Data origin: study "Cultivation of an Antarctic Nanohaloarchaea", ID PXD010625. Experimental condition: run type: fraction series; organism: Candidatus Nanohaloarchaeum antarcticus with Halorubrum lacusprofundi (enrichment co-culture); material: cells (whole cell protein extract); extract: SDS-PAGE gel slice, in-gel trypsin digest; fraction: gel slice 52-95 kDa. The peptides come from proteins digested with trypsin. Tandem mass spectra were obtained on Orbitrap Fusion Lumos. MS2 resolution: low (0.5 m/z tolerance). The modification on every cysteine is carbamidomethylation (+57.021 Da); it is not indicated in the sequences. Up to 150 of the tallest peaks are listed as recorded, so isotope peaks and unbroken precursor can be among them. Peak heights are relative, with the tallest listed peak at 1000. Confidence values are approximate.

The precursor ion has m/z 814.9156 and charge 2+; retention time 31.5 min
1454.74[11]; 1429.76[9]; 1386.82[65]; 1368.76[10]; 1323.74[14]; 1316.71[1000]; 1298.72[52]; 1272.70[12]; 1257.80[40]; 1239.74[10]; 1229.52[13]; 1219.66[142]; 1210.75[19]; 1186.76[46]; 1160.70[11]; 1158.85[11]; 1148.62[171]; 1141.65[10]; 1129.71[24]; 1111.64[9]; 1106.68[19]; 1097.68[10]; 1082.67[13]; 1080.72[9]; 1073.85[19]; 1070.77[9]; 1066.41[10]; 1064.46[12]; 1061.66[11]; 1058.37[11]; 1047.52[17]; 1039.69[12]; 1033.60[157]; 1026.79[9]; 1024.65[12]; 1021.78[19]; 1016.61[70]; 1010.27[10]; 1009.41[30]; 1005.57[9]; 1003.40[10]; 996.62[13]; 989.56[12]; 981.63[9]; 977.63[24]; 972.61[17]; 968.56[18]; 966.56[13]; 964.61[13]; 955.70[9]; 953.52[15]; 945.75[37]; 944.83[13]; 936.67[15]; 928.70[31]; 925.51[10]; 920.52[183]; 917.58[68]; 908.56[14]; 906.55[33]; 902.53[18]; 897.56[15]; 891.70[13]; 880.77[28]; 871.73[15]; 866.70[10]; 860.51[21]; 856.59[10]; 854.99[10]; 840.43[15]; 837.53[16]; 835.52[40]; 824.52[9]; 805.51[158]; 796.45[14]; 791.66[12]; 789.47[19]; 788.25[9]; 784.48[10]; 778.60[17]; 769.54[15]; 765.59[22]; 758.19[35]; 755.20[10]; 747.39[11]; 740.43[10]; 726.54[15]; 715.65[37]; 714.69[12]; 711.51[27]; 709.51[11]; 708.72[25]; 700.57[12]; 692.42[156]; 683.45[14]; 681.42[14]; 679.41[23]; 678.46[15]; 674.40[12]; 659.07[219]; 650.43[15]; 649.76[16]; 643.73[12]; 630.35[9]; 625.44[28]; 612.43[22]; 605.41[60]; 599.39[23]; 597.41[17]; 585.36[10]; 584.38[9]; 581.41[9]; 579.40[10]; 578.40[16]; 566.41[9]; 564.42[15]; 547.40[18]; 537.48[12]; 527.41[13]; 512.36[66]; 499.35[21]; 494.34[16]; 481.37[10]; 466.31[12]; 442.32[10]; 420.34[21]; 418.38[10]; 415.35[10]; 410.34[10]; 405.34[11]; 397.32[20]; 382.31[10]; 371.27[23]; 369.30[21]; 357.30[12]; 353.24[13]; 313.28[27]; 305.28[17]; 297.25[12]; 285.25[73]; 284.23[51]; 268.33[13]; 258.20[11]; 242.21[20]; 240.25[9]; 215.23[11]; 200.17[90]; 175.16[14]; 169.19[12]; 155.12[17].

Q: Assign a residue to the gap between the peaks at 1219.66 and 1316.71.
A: The interval measures 97.05 and matches proline (P), residue mass 97.05.

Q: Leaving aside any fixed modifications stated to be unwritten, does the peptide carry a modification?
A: No modification to report.

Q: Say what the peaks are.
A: 200.17 b3, 285.25 a4, 313.28 b4, 420.34 y4, 605.41 y6, 659.07 y13++, 692.42 y7, 715.65 y14++, 805.51 y8, 920.52 y9, 1016.61 y10-NH3, 1033.60 y10, 1148.62 y11, 1219.66 y12, 1298.72 y13-H2O, 1316.71 y13

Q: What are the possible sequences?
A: AGALPADLDISGQGTSR, probability 99%

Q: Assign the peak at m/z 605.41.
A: m/z: 605.41 | Ion: y6 | Description: the last 6 residues (GQGTSR), charge 1+

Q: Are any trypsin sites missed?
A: Missed sites: 0.

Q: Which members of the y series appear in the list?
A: y4, y6, y7, y8, y9, y10, y11, y12, y13 and y14.